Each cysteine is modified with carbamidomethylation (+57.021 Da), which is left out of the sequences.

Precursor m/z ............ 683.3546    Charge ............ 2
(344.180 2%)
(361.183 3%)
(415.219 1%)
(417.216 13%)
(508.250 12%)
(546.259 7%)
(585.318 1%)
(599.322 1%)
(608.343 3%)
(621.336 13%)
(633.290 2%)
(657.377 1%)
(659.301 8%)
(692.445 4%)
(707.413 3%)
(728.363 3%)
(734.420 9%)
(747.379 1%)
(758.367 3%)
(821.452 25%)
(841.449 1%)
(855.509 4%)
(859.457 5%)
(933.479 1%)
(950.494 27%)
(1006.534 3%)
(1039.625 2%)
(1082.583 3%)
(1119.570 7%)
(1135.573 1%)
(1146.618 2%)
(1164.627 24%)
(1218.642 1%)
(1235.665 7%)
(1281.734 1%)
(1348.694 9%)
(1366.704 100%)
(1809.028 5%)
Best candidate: FVFK(+86.04)VPEEER [40%]
Labelled peaks:
m/z 659.301: y(5)
m/z 758.367: y(6)
m/z 1119.570: y(8)
m/z 1218.642: y(9)
m/z 608.343: b(4)
m/z 707.413: b(5)

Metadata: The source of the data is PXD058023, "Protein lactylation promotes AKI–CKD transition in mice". The biological source of the sample is Mus musculus. Conditions of this sample: material: kidney. The digest was prepared with trypsin. Measured on timsTOF Pro. Peaks come from MaxQuant's processed lists, in which most multiply charged fragments are given as 1+.